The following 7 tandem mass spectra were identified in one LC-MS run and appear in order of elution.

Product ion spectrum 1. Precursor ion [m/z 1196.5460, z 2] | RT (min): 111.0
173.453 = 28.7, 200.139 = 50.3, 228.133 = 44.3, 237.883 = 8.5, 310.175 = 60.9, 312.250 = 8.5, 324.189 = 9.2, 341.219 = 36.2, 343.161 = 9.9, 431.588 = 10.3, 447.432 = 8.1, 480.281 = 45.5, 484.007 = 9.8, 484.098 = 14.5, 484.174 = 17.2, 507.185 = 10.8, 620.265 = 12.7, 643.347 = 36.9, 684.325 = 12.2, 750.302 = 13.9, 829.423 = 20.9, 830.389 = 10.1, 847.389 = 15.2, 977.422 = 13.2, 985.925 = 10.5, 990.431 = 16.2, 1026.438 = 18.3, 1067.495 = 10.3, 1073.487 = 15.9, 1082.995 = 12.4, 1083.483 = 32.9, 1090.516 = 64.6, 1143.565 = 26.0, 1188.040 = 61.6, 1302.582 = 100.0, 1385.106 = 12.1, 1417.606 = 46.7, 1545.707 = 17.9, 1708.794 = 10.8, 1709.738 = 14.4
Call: NLINDNYKDPTNC[+58.0055]WYGIYK [90%]
Peak assignments: 200.139 = a2 | 228.133 = b2 | 310.175 = y2 | 324.189 = b3-NH3 | 341.219 = b3 | 343.161 = IND internal | 480.281 = y4 | 507.185 = NDNY internal | 643.347 = y5 | 684.325 = b6 | 829.423 = y6 | 847.389 = b7 | 990.431 = y7 | 1026.438 = y16^2 | 1073.487 = b9-NH3 | 1082.995 = y17^2 | 1090.516 = b9 | 1188.040 = precursor-NH3^2 | 1302.582 = y10 | 1417.606 = y11 | 1545.707 = y12 | 1708.794 = y13

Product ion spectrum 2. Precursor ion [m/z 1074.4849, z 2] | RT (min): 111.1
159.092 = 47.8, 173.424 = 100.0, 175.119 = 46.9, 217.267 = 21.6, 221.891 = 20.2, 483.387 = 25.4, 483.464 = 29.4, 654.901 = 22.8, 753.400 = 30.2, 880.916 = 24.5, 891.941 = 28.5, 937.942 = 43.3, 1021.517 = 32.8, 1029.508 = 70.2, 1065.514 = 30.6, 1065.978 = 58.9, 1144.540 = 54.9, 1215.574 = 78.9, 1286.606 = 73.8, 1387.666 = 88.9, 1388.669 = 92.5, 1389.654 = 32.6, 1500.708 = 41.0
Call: WSDGSDLTAADFEYTWKR [90%]
Modified residues: none | Monoisotopic mass: 2146.9596 Da | Bond coverage: 8 of 17
Peak assignments: 159.092 = immonium W | 175.119 = y1 | 753.400 = y5 | 937.942 = y16^2 | 1029.508 = y7 | 1065.978 = precursor-NH3^2 | 1144.540 = y8 | 1215.574 = y9 | 1286.606 = y10 | 1387.666 = y11 | 1388.669 = y11 iso1

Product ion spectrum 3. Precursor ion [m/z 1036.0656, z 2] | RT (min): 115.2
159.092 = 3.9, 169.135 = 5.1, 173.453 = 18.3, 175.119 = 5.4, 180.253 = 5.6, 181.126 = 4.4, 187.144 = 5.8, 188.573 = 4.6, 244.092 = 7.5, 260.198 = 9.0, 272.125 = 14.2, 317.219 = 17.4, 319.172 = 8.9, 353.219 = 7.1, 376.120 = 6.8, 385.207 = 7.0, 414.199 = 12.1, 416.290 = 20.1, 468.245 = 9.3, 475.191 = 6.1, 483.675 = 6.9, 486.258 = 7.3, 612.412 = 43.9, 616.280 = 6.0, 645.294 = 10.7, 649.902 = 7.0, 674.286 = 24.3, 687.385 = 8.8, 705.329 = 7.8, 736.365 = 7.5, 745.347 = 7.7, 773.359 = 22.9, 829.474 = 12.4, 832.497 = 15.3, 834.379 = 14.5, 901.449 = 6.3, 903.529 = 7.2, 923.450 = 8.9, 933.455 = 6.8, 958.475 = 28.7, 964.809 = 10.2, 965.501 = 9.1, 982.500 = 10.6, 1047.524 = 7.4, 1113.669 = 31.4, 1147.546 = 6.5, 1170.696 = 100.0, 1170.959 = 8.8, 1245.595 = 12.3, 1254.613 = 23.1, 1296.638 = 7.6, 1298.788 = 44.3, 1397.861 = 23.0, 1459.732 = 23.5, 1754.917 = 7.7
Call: GLQDC[+58.0055]VVKGPLAGYPVVGLK [90%]
Peak assignments: 244.092 = QD internal | 260.198 = y2 | 317.219 = y3 | 353.219 = PVVG internal | 376.120 = DC[+58.0055]V internal | 414.199 = b4 | 416.290 = y4 | 475.191 = DC[+58.0055]VV internal | 612.412 = y6 | 649.902 = y13^2 | 674.286 = b6 | 773.359 = b7 | 829.474 = y16^2 | 832.497 = y8 | 901.449 = b8 | 903.529 = y9 | 958.475 = b9 | 1113.669 = y11 | 1170.696 = y12 | 1298.788 = y13 | 1397.861 = y14 | 1459.732 = b14 | 1754.917 = b17

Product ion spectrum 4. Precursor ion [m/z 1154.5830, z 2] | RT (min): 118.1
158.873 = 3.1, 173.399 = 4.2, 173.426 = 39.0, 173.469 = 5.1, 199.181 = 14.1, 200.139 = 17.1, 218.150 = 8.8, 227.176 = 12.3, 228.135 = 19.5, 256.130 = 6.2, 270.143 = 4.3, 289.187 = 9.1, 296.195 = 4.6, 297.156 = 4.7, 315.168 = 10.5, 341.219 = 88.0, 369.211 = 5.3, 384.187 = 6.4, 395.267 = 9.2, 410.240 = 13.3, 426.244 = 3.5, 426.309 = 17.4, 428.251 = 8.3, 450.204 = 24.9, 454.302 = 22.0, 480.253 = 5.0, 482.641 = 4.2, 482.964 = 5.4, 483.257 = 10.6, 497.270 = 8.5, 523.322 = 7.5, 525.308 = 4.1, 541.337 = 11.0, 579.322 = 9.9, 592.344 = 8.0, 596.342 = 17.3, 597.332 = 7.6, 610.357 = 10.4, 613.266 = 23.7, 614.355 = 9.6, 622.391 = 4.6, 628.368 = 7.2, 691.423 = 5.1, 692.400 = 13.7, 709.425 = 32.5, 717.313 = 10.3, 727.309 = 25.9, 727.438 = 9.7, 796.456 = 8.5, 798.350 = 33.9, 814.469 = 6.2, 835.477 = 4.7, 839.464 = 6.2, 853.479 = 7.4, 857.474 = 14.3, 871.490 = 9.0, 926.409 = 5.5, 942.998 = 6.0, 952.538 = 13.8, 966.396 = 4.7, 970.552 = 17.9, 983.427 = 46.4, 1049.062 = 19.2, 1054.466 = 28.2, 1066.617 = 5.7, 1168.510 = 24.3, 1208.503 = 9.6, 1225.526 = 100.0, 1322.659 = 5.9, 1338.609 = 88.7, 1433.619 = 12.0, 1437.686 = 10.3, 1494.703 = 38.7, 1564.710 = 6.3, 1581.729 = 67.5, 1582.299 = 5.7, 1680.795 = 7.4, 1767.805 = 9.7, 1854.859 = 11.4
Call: IINISSVSGVLGNAGQANYC[+58.0055]AAK [90%]
Peak assignments: 199.181 = a2 | 200.139 = y2-H2O | 218.150 = y2 | 227.176 = b2 | 228.135 = IN internal | 289.187 = y3 | 297.156 = NIS-H2O internal | 315.168 = NIS internal | 341.219 = b3 | 426.309 = a4 | 428.251 = INIS internal | 450.204 = y4 | 454.302 = b4 | 523.322 = b5-H2O | 541.337 = b5 | 610.357 = b6-H2O | 613.266 = y5 | 628.368 = b6 | 709.425 = b7-H2O | 727.309 = y6 | 727.438 = b7 | 796.456 = b8-H2O | 798.350 = y7 | 814.469 = b8 | 853.479 = b9-H2O | 871.490 = b9 | 926.409 = y8 | 952.538 = b10-H2O | 966.396 = y9-NH3 | 970.552 = b10 | 983.427 = y9 | 1054.466 = y10 | 1066.617 = b11-NH3 | 1168.510 = y11 | 1208.503 = y12-NH3 | 1225.526 = y12 | 1338.609 = y13 | 1437.686 = y14 | 1494.703 = y15 | 1564.710 = y16-NH3 | 1581.729 = y16 | 1680.795 = y17 | 1854.859 = y19

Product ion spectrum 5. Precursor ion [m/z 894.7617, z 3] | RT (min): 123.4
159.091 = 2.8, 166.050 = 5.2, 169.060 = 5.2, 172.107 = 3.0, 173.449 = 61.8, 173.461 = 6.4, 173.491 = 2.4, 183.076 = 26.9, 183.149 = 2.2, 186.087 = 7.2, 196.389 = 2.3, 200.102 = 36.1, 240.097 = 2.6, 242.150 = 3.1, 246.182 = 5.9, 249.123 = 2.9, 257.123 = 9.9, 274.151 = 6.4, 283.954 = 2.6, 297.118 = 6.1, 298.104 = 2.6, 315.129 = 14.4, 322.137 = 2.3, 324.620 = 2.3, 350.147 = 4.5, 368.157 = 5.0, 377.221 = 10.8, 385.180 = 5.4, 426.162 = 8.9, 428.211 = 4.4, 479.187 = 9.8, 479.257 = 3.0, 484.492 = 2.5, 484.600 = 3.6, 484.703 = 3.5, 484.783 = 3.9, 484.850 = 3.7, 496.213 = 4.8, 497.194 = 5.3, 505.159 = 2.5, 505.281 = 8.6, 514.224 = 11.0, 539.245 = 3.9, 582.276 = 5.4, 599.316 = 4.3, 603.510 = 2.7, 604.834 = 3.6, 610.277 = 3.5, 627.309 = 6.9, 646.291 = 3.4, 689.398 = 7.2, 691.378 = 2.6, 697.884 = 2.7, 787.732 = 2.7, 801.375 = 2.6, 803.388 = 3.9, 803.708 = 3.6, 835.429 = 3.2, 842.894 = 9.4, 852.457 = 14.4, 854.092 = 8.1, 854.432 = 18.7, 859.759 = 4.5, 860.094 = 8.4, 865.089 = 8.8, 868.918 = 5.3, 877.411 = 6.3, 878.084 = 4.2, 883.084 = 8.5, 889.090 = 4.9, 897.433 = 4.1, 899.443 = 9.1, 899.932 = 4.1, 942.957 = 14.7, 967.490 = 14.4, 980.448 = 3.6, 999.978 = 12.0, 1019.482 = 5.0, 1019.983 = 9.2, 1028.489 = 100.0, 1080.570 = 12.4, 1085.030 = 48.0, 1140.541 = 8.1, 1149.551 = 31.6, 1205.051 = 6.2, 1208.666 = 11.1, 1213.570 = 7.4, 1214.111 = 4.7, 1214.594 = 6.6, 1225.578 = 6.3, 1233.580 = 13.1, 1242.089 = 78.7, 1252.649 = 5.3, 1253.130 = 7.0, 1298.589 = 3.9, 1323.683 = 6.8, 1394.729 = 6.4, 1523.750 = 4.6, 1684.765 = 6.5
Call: AQGQEIGNSLC[+58.0055]EADKLDYALQMVK [90%]
Peak assignments: 172.107 = a2 | 183.076 = b2-NH3 | 186.087 = QG internal | 200.102 = b2 | 240.097 = b3-NH3 | 242.150 = LQ internal | 246.182 = y2 | 257.123 = b3 | 297.118 = GQE-H2O internal | 315.129 = GQE internal | 368.157 = b4-NH3 | 377.221 = y3 | 385.180 = b4 | 428.211 = GQEI internal | 496.213 = b5-H2O | 497.194 = b5-NH3 | 505.281 = y4 | 514.224 = b5 | 599.316 = a6 | 604.834 = y10^2 | 610.277 = b6-NH3 | 627.309 = b6 | 689.398 = y6 | 835.429 = y7-NH3 | 842.894 = y14^2 | 852.457 = y7 | 889.090 = precursor-NH3^3 | 899.443 = y15^2 | 942.957 = y16^2 | 967.490 = y8 | 999.978 = y17^2 | 1019.482 = y18-H2O^2 | 1019.983 = y18-NH3^2 | 1028.489 = y18^2 | 1080.570 = y9 | 1085.030 = y19^2 | 1140.541 = y20-H2O^2 | 1149.551 = y20^2 | 1205.051 = y21-NH3^2 | 1208.666 = y10 | 1213.570 = y21^2 | 1233.580 = y22-NH3^2 | 1242.089 = y22^2 | 1323.683 = y11 | 1394.729 = y12 | 1523.750 = y13 | 1684.765 = y14

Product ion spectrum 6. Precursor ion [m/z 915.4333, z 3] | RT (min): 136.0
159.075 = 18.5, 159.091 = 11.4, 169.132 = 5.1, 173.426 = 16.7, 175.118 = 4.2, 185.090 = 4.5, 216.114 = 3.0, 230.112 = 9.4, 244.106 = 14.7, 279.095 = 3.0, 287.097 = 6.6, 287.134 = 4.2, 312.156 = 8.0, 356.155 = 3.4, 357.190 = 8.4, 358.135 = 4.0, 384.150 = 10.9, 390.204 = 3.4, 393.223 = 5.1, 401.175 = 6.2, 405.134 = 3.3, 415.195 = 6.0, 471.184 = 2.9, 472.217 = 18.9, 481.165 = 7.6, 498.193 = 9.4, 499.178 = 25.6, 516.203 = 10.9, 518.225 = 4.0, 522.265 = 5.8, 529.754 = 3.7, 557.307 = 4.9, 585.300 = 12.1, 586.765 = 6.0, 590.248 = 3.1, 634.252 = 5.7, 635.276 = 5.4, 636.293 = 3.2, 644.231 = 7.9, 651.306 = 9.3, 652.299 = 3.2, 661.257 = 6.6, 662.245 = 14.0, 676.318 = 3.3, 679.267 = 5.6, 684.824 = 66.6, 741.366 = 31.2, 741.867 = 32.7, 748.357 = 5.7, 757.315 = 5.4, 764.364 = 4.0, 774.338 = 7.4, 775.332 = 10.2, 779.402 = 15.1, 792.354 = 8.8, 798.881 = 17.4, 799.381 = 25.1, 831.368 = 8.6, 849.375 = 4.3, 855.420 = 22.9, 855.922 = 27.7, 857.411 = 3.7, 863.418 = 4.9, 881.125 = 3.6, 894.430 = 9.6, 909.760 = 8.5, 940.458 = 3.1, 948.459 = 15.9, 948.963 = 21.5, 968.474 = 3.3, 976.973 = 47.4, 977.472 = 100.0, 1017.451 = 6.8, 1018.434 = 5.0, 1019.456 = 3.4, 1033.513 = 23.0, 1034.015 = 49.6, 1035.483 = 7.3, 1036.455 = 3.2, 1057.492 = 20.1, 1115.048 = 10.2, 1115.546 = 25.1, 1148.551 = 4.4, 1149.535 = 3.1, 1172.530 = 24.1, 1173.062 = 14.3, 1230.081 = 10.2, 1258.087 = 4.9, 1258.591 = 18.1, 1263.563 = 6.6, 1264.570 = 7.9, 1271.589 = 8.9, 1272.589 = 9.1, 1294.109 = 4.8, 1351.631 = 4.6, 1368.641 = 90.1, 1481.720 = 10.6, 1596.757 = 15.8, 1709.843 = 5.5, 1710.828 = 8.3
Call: TGAGNDYLGWIDLPVDYDKEEFAR [99%]
Modified residues: none | Monoisotopic mass: 2743.2766 Da | Bond coverage: 21 of 23
Peak assignments: 159.075 = b2 | 159.091 = immonium W | 175.118 = y1 | 216.114 = GW-CO internal | 230.112 = b3 | 244.106 = GW internal | 279.095 = DY internal | 287.097 = GND internal | 287.134 = b4 | 312.156 = PVD internal | 357.190 = LGW internal | 358.135 = AGND internal | 384.150 = b5-NH3 | 390.204 = y6^2 | 393.223 = y3 | 401.175 = b5 | 415.195 = WID internal | 472.217 = GWID internal | 498.193 = b6-H2O | 499.178 = b6-NH3 | 516.203 = b6 | 522.265 = y4 | 586.765 = y9^2 | 590.248 = PVDYD internal | 636.293 = y10^2 | 651.306 = y5 | 661.257 = b7-H2O | 662.245 = b7-NH3 | 676.318 = y11-NH3^2 | 679.267 = b7 | 684.824 = y11^2 | 741.366 = y12^2 | 741.867 = y12^2 iso1 | 774.338 = b8-H2O | 775.332 = b8-NH3 | 779.402 = y6 | 792.354 = b8 | 798.881 = y13^2 | 799.381 = y13^2 iso1 | 831.368 = b9-H2O | 849.375 = b9 | 855.420 = y14^2 | 855.922 = y14^2 iso1 | 894.430 = y7 | 909.760 = precursor-NH3^3 | 948.459 = y15^2 | 948.963 = y15^2 iso1 | 976.973 = y16^2 | 977.472 = y16^2 iso1 | 1017.451 = b10-H2O | 1018.434 = b10-NH3 | 1033.513 = y17^2 | 1034.015 = y17^2 iso1 | 1057.492 = y8 | 1115.048 = y18^2 | 1115.546 = y18^2 iso1 | 1172.530 = y9 | 1258.087 = y21^2 | 1263.563 = b12 | 1264.570 = b12 iso1 | 1271.589 = y10 | 1272.589 = y10 iso1 | 1351.631 = y11-NH3 | 1368.641 = y11 | 1481.720 = y12 | 1596.757 = y13 | 1709.843 = y14

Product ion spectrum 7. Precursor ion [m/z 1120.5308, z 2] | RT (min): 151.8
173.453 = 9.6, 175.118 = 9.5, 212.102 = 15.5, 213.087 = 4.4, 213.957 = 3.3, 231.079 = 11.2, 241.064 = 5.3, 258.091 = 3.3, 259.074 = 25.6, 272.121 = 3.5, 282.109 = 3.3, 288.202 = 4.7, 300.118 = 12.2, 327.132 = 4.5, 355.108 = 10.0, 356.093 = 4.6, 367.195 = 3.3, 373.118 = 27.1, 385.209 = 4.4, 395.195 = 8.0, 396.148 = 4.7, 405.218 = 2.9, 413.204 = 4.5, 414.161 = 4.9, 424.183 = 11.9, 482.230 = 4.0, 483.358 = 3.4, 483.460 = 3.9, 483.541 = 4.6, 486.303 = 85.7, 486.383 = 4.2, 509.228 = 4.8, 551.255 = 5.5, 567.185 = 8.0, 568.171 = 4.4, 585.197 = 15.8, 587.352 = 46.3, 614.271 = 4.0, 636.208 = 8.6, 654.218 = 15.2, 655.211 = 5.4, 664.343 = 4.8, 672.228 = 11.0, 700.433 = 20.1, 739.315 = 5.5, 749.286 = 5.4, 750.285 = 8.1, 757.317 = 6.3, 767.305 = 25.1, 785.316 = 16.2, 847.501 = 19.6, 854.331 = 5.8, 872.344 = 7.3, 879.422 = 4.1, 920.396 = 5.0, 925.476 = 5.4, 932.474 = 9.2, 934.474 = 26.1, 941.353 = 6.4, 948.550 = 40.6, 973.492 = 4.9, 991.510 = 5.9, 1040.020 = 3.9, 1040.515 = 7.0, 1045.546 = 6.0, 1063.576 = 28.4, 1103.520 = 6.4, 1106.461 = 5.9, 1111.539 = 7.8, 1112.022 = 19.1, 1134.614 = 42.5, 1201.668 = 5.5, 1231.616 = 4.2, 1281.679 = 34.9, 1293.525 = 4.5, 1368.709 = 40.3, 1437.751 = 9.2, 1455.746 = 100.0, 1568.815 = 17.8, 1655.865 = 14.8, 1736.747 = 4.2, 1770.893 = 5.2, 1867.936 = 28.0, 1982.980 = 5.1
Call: C[+58.0055]PNPDSISSFADTFLTPTLR [90%]
Peak assignments: 175.118 = y1 | 212.102 = PN internal | 213.087 = PD internal | 231.079 = a2 | 241.064 = b2-H2O | 259.074 = b2 | 282.109 = PDS-H2O internal | 288.202 = y2 | 300.118 = PDS internal | 327.132 = NPD internal | 355.108 = b3-H2O | 356.093 = b3-NH3 | 373.118 = b3 | 413.204 = PDSI internal | 414.161 = NPDS internal | 424.183 = PNPD internal | 486.303 = y4 | 567.185 = b5-H2O | 568.171 = b5-NH3 | 585.197 = b5 | 587.352 = y5 | 654.218 = b6-H2O | 672.228 = b6 | 700.433 = y6 | 757.317 = a7 | 767.305 = b7-H2O | 785.316 = b7 | 847.501 = y7 | 854.331 = b8-H2O | 872.344 = b8 | 925.476 = y17-H2O^2 | 934.474 = y17^2 | 948.550 = y8 | 1040.020 = y19^2 | 1040.515 = y19^2 iso1 | 1063.576 = y9 | 1112.022 = precursor-NH3^2 | 1134.614 = y10 | 1281.679 = y11 | 1368.709 = y12 | 1455.746 = y13 | 1568.815 = y14 | 1655.865 = y15 | 1736.747 = b16-H2O | 1770.893 = y16 | 1867.936 = y17

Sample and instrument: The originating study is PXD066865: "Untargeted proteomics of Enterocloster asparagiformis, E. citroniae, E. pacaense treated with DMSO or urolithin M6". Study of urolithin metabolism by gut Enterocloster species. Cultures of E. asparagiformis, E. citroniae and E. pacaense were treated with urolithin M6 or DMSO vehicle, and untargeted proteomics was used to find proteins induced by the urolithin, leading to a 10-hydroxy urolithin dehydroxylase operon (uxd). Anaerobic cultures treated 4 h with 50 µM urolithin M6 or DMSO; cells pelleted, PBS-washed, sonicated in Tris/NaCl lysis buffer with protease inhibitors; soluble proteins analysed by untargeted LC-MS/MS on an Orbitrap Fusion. Experimental condition: material: cell lysate; treatment: vehicle (DMSO); time: 4 h. The sample was digested using trypsin. Instrument for these spectra: Orbitrap Fusion.